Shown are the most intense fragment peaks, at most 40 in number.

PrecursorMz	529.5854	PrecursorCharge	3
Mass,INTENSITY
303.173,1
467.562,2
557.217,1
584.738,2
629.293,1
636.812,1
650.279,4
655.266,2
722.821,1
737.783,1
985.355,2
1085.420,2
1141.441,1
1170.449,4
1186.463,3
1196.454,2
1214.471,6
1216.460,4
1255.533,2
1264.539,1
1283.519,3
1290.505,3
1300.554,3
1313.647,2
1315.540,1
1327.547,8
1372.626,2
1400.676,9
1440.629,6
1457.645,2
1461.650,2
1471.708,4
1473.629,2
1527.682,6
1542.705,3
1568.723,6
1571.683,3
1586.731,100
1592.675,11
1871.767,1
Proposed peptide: DASLMVTNDGATILK, carrying a calcium ion in place of two protons (+37.947 Da) at an undetermined site (0.90)
From protein: T-complex protein 1 subunit beta (CCT2, P78371)
Position in protein: 58-72
Organism: Homo sapiens
Observed mass: 1585.734 Da
Fragment annotation:
467.56  y_13+++
985.36  b_9
1186.46  a_12
1196.45  b_12-H2O
1214.47  b_12
1313.65  y_12
1327.55  b_13
1400.68  y_13
1440.63  b_14
1471.71  y_14
1586.73  precursor

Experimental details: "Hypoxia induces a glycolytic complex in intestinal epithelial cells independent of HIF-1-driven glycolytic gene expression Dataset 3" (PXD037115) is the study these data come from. The sample material stems from Homo sapiens. Recorded for this sample: strain: Caco-2; material: cells. The digesting enzyme was trypsin. The experiment used Q Exactive as its mass spectrometer. The software merged each recognised isotope cluster into one peak at charge 1.